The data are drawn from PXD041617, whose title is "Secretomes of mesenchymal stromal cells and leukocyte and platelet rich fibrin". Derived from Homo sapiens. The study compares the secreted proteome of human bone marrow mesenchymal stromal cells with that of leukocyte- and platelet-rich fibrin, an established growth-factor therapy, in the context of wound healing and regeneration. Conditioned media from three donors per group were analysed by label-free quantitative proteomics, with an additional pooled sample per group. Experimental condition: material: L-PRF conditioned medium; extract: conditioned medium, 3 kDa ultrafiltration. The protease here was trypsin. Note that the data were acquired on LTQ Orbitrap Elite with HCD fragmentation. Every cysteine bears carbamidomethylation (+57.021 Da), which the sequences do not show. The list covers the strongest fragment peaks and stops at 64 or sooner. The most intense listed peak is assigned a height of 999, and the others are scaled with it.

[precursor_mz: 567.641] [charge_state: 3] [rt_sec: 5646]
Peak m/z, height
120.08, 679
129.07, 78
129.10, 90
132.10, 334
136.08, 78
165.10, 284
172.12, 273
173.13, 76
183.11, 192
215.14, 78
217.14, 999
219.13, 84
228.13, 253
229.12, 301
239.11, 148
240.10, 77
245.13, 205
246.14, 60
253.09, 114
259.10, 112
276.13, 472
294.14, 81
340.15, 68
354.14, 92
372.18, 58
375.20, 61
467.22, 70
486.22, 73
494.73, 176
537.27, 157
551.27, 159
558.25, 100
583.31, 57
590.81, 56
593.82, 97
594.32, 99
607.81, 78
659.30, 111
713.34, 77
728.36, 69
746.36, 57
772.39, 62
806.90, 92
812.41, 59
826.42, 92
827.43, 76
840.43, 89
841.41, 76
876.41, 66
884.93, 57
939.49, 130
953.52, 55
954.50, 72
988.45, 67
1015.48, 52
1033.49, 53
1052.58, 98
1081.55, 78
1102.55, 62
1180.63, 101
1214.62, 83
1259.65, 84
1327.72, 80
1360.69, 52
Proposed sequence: FQVDNNNRLLLQQV
Confidence: 0.99
Modified residues: none | Monoisotopic mass: 1699.9006 Da | Explained intensity: 31% | Taxon: Homo sapiens | Precursor neutral mass: 1699.901 Da | Peptide ends: one end was not made by the enzyme | Residues the ladder does not order: F1-Q2, D4-R8, Q13-V14
Fragment annotation:
Imm-F: 120.08
y2-H2O: 228.13
y2-NH3: 229.12
y2: 246.14
b2-NH3: 259.10
b2: 276.13
b3: 375.20
b8-NH3²⁺: 486.22
b8²⁺: 494.73
b9²⁺: 551.27
b10²⁺: 607.81
b8: 988.45
b10: 1214.62
b11: 1327.72